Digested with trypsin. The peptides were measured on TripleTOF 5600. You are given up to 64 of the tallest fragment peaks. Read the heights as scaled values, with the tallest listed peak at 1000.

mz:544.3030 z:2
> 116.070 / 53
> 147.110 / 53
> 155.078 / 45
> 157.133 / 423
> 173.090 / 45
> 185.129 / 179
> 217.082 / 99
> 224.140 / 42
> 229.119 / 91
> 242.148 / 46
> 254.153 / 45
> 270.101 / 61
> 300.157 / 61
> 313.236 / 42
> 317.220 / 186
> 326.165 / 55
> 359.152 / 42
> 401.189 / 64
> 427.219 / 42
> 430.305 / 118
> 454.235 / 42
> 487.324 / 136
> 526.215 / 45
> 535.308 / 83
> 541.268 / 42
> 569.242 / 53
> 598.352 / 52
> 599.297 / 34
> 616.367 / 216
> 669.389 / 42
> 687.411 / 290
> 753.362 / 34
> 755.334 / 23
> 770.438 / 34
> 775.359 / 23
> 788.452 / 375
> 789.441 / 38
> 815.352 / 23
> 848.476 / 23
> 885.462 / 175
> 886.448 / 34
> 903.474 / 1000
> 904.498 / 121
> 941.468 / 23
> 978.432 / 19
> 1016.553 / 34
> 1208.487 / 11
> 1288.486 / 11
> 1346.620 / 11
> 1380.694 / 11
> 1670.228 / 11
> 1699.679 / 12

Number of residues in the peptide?
It has 11 residues.

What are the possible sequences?
1. ALDTAEGLGLK - 0.99

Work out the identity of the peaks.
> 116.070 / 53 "unknown"
> 147.110 / 53 "y(1)"
> 155.078 / 45 "unknown"
> 157.133 / 423 "a(2)"
> 173.090 / 45 "unknown"
> 185.129 / 179 "b(2)"
> 217.082 / 99 "internal-DT"
> 224.140 / 42 "unknown"
> 229.119 / 91 "internal-LD"
> 242.148 / 46 "unknown"
> 254.153 / 45 "unknown"
> 270.101 / 61 "unknown"
> 300.157 / 61 "b(3)"
> 313.236 / 42 "unknown"
> 317.220 / 186 "y(3)"
> 326.165 / 55 "unknown"
> 359.152 / 42 "unknown"
> 401.189 / 64 "unknown"
> 427.219 / 42 "unknown"
> 430.305 / 118 "y(4)"
> 454.235 / 42 "b(5)-H2O"
> 487.324 / 136 "y(5)"
> 526.215 / 45 "unknown"
> 535.308 / 83 "precursor-H2O 2+"
> 541.268 / 42 "unknown"
> 569.242 / 53 "unknown"
> 598.352 / 52 "y(6)-H2O"
> 599.297 / 34 "unknown"
> 616.367 / 216 "y(6)"
> 669.389 / 42 "y(7)-H2O"
> 687.411 / 290 "y(7)"
> 753.362 / 34 "unknown"
> 755.334 / 23 "unknown"
> 770.438 / 34 "y(8)-H2O"
> 775.359 / 23 "unknown"
> 788.452 / 375 "y(8)"
> 789.441 / 38 "unknown"
> 815.352 / 23 "unknown"
> 848.476 / 23 "unknown"
> 885.462 / 175 "y(9)-H2O"
> 886.448 / 34 "y(9)-NH3"
> 903.474 / 1000 "y(9)"
> 904.498 / 121 "unknown"
> 941.468 / 23 "unknown"
> 978.432 / 19 "unknown"
> 1016.553 / 34 "y(10)"
> 1208.487 / 11 "unknown"
> 1288.486 / 11 "unknown"
> 1346.620 / 11 "unknown"
> 1380.694 / 11 "unknown"
> 1670.228 / 11 "unknown"
> 1699.679 / 12 "unknown"

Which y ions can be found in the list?
y1, y3, y4, y5, y6, y7, y8, y9 and y10.

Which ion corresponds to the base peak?
Identity of m/z 903.474: y(9) - the last 9 residues (DTAEGLGLK), charge 1+.

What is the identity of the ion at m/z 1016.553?
Assignment for m/z 1016.553: y(10), i.e. the last 10 residues (LDTAEGLGLK), charge 1+.

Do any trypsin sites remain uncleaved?
Zero.